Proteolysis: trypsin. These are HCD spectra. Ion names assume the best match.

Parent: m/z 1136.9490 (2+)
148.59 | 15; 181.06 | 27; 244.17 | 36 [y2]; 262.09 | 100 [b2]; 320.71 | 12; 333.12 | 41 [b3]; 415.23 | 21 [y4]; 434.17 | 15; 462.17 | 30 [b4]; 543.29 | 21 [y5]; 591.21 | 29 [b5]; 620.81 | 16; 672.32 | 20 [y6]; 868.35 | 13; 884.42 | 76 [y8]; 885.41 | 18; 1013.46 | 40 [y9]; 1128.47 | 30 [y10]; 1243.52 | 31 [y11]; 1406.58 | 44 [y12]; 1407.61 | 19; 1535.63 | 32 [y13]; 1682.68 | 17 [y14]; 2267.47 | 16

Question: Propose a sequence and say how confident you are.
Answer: NM[+15.9949]AEEFEYDDEPDEQGNPK
Match probability: 99%

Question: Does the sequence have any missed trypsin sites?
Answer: None.